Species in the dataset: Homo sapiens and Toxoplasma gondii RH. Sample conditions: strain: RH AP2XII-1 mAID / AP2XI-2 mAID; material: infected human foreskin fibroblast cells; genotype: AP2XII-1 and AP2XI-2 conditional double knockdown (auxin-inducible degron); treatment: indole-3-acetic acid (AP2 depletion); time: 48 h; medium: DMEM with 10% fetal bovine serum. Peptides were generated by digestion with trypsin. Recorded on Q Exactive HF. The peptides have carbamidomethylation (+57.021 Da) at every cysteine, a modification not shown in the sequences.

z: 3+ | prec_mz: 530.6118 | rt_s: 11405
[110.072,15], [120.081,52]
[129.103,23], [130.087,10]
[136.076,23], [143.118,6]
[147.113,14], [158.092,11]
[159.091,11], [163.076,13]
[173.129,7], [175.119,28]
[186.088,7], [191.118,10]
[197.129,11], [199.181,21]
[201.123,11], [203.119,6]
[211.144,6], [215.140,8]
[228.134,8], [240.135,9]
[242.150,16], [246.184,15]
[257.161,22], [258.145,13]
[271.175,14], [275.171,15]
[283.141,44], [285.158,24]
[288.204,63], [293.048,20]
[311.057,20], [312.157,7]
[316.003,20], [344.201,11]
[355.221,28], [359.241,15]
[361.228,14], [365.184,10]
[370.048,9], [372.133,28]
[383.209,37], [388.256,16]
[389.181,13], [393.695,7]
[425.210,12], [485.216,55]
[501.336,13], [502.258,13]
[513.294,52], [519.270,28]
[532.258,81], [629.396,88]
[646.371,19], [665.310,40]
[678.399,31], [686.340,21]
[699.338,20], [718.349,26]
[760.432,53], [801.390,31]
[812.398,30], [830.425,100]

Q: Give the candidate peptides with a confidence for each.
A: SHM[Oxidation]LPTFMGALLQK
Conf.: 99%

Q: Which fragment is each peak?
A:
147.113: y1
275.171: y2
388.256: y3
501.336: y4
629.396: y6
760.432: y7
372.133: b3
485.216: b4
129.103: y1-H2O
130.087: y1-NH3
257.161: y2-H2O
258.145: y2-NH3
665.310: b6-H2O
242.150: GAL internal
110.072: H immonium
120.081: F immonium

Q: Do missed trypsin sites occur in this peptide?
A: Missed sites: 0.

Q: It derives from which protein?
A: Bacterial alpha-2-macroglobulin MG10 domain-containing protein (BN1205_038390, B9QNR2, Toxoplasma gondii), residues 2786 to 2799.